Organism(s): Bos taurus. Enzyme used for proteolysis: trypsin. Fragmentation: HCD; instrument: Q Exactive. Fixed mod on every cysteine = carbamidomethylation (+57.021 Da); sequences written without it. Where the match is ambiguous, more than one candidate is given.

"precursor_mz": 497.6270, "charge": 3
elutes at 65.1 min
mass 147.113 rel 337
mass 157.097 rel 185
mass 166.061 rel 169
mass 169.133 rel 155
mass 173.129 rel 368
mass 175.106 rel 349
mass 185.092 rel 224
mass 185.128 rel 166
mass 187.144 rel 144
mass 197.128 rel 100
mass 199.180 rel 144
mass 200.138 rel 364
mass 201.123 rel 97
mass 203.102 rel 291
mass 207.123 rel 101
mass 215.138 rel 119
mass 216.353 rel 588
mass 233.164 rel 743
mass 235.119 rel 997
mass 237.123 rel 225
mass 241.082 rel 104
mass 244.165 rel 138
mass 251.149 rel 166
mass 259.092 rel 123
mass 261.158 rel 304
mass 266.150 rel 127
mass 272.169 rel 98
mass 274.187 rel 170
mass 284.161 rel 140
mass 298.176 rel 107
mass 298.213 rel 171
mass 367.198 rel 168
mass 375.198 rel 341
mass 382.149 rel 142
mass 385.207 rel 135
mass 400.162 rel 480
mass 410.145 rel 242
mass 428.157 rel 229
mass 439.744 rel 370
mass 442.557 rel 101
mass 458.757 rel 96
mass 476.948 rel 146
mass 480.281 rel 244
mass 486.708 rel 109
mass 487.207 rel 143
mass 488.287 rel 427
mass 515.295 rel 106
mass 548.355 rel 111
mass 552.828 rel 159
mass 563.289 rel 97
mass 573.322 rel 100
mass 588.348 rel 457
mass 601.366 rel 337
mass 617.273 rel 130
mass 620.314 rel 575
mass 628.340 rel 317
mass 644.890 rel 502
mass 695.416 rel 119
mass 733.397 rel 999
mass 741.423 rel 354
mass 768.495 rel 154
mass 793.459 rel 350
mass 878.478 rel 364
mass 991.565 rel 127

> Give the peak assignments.
147.113: y1; 628.340: y6; 741.423: y7; 878.478: y8; 439.744: y8^2+; 991.565: y9; 552.828: y10^2+; 588.348: y11^2+; 644.890: y12^2+; 695.416: y13^2+; 203.102: b2; 185.092: b2-H2O; 298.176: b3-H2O; 175.106: a2; 298.213: int. LAL

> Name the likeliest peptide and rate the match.
TTLALLHLSSGHLK
Confidence: 0.99